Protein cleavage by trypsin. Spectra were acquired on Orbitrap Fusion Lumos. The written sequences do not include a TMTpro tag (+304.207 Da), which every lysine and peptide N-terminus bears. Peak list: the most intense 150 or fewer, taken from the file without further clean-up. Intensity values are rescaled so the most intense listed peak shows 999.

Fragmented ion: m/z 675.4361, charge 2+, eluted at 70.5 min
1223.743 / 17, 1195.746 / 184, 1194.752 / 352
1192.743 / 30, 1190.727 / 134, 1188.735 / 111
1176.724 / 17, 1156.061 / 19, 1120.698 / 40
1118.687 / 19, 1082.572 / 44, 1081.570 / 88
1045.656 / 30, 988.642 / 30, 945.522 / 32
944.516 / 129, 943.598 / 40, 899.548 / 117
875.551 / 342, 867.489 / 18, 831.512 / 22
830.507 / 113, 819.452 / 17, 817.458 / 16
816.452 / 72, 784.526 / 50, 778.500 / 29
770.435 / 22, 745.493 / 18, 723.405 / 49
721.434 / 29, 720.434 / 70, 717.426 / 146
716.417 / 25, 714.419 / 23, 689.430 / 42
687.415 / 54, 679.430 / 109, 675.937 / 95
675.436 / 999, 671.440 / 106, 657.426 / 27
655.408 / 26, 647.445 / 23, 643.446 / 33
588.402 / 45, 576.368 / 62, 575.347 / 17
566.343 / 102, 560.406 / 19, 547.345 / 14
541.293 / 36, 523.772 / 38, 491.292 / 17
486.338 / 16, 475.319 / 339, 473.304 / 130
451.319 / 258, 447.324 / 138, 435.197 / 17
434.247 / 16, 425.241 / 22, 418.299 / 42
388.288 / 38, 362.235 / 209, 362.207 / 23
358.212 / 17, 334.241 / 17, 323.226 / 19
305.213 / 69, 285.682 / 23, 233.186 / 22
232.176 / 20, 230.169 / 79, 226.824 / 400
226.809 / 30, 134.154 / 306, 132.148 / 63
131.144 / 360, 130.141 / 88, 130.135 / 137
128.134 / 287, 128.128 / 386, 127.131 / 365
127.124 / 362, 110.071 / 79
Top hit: GLPVLDK
Match probability: 0.99
Modifications: only the fixed ones; Calculated mass: 1348.8575 Da; Precursor mass error: +0.1 ppm; Intensity explained: 62%; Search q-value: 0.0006; Neutral mass: 1348.858 Da; Order not fixed by the main ion series: none
Labelled peaks: 127.124 is tag reporter, 127.131 is tag reporter, 128.128 is tag reporter, 128.134 is tag reporter, 130.135 is tag reporter, 130.141 is tag reporter, 131.144 is tag reporter, 132.148 is tag reporter, 134.154 is tag reporter, 305.213 is tag ion, 334.241 is a1, 362.235 is b1, 425.241 is internal PVLD, 447.324 is a2, 451.319 is y1, 475.319 is b2, 566.343 is y2, 643.446 is a4, 671.440 is b4, 675.436 is p^2, 675.937 is p^2 isotope, 679.430 is y3, 778.500 is y4, 784.526 is b5, 875.551 is y5, 899.548 is b6, 988.642 is y6